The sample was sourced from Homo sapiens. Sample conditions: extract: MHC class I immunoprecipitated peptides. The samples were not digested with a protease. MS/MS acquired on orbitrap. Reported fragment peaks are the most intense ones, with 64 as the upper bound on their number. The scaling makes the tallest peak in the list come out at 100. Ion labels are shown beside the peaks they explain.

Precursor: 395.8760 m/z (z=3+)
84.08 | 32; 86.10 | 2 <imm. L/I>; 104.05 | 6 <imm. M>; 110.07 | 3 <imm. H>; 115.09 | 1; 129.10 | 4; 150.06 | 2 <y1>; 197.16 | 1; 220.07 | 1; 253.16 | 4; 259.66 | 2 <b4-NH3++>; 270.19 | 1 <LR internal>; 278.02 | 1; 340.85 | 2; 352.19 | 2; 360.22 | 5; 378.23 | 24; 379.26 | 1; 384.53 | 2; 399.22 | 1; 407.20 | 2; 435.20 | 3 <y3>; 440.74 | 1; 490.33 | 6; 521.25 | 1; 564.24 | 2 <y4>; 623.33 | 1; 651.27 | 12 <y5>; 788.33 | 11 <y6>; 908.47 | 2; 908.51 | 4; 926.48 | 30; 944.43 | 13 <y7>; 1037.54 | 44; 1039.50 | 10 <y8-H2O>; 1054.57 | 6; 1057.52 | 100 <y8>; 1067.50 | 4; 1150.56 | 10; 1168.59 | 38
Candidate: KLRHSEREM - very high
Modified residues: none; Molecular formula: C48H84N18O15S; Calculated monoisotopic mass: 1184.6084 Da; Bonds covered: 7 of 8; From protein: Structural maintenance of chromosomes protein 4 (SMC4, Q9NTJ3); Species: Homo sapiens; Order not fixed by the main ion series: R7-E8